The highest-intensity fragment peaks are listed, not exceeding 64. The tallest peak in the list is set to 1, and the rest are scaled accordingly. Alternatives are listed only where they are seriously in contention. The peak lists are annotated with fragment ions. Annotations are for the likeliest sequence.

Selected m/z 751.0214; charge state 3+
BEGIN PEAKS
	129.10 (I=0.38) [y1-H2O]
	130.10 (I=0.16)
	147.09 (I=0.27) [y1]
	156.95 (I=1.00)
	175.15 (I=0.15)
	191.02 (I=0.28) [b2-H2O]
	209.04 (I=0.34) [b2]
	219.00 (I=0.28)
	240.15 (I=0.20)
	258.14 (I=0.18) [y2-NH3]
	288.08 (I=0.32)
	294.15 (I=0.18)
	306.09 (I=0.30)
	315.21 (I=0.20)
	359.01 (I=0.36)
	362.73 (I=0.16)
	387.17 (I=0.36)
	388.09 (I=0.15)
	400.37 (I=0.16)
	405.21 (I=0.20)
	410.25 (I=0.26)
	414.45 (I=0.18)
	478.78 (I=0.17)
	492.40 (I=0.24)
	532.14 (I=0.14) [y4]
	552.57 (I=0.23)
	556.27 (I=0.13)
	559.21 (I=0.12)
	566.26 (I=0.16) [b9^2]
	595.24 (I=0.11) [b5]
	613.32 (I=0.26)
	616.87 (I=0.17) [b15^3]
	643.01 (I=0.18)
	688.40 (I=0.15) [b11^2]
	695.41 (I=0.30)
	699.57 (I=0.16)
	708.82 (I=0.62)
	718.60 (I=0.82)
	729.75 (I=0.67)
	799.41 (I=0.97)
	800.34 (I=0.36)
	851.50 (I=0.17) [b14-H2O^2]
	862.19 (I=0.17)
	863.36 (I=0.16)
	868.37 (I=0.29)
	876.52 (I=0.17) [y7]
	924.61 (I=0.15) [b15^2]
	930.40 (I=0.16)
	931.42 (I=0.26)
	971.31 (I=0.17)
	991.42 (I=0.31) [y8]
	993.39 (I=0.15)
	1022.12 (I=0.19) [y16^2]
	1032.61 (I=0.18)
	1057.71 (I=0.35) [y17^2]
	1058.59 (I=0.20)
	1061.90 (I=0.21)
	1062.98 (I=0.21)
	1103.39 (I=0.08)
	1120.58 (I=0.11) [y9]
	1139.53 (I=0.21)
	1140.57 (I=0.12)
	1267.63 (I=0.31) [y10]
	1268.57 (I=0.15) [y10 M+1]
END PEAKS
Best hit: HAEEKFIEFEDSQEQEKK
P(correct): 98%
Could also be: none found
Chemical formula: C98H147N25O36; Calculated monoisotopic mass: 2250.0441 Da; Share of listed intensity explained: 25%; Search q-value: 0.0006; Organism: Mus musculus; Observed mass: 2250.042 Da; Stretches of unproven order: E3-K5, F6-E8, S12-E14, E16-K17

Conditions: Material from Mus musculus was analysed. Conditions of this sample: strain: Swiss; material: brain synaptic membrane fraction; time: postnatal day 15. Protein cleavage by trypsin. Mass spectrometer: Orbitrap Fusion. Fragmentation method: HCD. Fragment tolerance: 0.5 m/z.